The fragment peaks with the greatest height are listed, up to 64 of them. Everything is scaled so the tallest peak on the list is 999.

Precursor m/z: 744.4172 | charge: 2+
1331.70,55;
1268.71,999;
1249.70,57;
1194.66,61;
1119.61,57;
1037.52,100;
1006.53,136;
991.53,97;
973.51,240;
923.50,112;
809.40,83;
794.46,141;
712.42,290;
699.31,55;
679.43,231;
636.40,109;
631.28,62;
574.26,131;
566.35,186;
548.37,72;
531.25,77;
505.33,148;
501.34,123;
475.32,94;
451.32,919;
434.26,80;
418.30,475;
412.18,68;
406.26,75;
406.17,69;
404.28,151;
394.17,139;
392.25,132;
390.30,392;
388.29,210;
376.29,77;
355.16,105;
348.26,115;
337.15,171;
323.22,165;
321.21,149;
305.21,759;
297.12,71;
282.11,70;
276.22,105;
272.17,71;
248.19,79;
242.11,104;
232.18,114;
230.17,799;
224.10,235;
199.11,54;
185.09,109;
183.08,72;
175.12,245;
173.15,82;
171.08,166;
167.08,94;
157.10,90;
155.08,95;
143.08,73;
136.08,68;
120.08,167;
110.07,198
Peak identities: 451.32 [y1+], 566.35 [y2+], 679.43 [y3+], 794.46 [y4+], 923.50 [y5+], 418.30 [b1+], 809.40 [b4+], 1037.52 [b6+], 1006.53 [y6-CH4SO+], 501.34 [b2-CH4SO+], 973.51 [b6-CH4SO+], 390.30 [a1+], 712.42 [prec-CH4SO++], 305.21 [intact tag]
Top hit: (tmtpro)-LM(ox)EDIDK(tmtpro)
Chance of being right: 0.99
PTMs: a TMTpro tag on the N-terminus, oxidation on M2 and a TMTpro tag on K7; Monoisotopic mass: 1486.8198 Da; Precursor error: +0.0 ppm; Explained intensity: 38%; Protein: Procollagen galactosyltransferase 2 (Colgalt2, Q6NVG7); Location: 451-457; Organism: Mus musculus; Observed mass: 1486.820 Da

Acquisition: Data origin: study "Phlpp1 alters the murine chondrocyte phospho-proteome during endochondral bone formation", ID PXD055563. The analysed material came from Mus musculus. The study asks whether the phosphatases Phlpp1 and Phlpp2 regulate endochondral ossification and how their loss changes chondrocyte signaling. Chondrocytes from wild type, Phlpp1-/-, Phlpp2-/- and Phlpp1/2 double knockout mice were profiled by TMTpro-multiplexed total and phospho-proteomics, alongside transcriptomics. The sample: material: chondrocytes; extract: total protein (unenriched); fraction: 09. Enzyme used for proteolysis: trypsin. These spectra were measured on Orbitrap Fusion Lumos.